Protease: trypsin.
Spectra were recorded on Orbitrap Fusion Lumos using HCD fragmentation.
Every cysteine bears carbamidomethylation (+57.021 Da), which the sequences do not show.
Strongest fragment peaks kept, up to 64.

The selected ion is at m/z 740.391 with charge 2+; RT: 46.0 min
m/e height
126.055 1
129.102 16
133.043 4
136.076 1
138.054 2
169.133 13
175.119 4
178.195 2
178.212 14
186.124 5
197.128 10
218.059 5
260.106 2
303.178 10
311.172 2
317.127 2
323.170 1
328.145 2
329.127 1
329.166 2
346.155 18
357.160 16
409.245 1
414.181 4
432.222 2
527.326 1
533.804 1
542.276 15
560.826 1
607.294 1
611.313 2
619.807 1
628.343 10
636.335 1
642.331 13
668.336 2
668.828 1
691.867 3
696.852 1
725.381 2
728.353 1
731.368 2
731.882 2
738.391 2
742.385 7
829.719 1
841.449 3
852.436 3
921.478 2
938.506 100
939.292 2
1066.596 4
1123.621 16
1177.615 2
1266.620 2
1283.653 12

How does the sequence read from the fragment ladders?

Precursor m/z = 740.391, charge = 2+, neutral mass = 1478.767 Da.

Beginning at water plus a proton (19.018), read the y ions from the C-terminus:
y1 175.119: +156.101 = R
y2 303.178: +128.059 = Q
y3 432.222: +129.044 = E
y5 628.343: +196.121 = tentatively P + V, order unknown
y6 742.385: +114.042 = N
y7 841.449: +99.064 = V
y8 938.506: +97.057 = P
y9 1066.596: +128.090 = K
y10 1123.621: +57.025 = G
y11 1283.653: +160.032 = C(+57.02)
Whole peptide (MH+) minus the last y ion: 196.12 = tentatively P + V, order unknown

b series read N-terminus first; origin at a proton (1.007):
b2 197.128: +196.121 = tentatively P + V, order unknown
b3 357.160: +160.032 = C(+57.02)
b4 414.181: +57.021 = G
b5 542.276: +128.095 = K
b7 738.391: +196.115 = tentatively P + V, order unknown
b8 852.436: +114.045 = N
b 1177.615: +325.179 = an open gap
Delta mass, final b ion to full peptide (MH+ minus water): 284.15 = tentatively Q + R, order unknown

These singly charged ions give only part of the sequence: <gap 196.121>CGKPVN<gap 196.121>EQR.

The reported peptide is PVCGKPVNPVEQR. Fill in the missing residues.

PV weighs 196.121, for the gap of 196.121.
PV weighs 196.121, for the gap of 196.121.
Peptide mass: 1478.766 Da (calculated).

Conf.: 99%
Matched peaks: 938.506: y8, 346.155: int CGK, 357.160: b3, 1123.621: y10, 542.276: b5, 169.133: a2, 642.331: y11++, 1283.653: y11, 628.343: y5, 197.128: b2, 303.178: y2, 742.385: y6, 218.059: int CG, 186.124: int GK, 414.181: b4, 133.043: immonium C(cam), 1066.596: y9, 175.119: y1, 691.867: y12++, 852.436: b8, 841.449: y7, 260.106: int VC, 311.172: int PVN, 731.882: prec-NH3++, 738.391: b7, 611.313: y5-NH3, 329.166: a3, 921.478: y8-NH3, 1266.620: y11-NH3, 1177.615: b11, 432.222: y3, 317.127: int VCG, 636.335: int PVNPVE, 533.804: y9++